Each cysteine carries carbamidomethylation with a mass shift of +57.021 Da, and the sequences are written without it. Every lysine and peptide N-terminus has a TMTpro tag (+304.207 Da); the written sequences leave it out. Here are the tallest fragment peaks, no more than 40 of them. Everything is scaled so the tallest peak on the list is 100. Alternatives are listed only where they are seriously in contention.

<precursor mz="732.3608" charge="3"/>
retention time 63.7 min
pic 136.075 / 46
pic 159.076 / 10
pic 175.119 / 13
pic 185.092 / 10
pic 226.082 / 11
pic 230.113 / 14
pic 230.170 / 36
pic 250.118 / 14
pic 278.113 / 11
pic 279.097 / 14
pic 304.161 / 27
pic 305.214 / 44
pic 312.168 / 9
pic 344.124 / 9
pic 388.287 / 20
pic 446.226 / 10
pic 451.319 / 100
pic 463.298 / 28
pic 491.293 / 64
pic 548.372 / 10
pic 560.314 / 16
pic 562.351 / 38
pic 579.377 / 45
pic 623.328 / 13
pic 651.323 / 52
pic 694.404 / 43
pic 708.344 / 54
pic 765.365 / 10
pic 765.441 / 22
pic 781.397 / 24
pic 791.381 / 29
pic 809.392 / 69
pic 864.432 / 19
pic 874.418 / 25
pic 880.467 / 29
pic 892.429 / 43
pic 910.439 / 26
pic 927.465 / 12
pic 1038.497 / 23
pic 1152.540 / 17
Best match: WCGTTQNYDADQK [confident]
Formula: C82[13C]14H145N21[15N]4O31S
Precursor error: -0.2 ppm
Share of listed intensity explained: 79%
Protein: Fibronectin (Fn1, P11276)
Protein positions: 445-457
Protein's organism: Mus musculus
Peak identities: {"y1": 451.319, "y2": 579.377, "y3": 694.404, "y4": 765.441, "y5": 880.467, "b1": 491.293, "b2": 651.323, "b3": 708.344, "b4": 809.392, "b5": 910.439, "b6": 1038.497, "b7": 1152.540, "y2-NH3": 562.351, "b4-H2O": 791.381, "b5-H2O": 892.429, "a1": 463.298, "a2": 623.328, "a4": 781.397, "int(GT)": 159.076, "int(TQ)": 230.113, "int(NY-CO)": 250.118, "int(NY)": 278.113, "int(YD)": 279.097, "immonium Y": 136.075, "tag ion": 305.214}

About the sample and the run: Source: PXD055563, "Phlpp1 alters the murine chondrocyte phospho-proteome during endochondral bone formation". This one is from Mus musculus. Sample details: material: chondrocytes; extract: total protein (unenriched); fraction: 03. The protease used was trypsin. The instrument in this experiment was Orbitrap Fusion Lumos.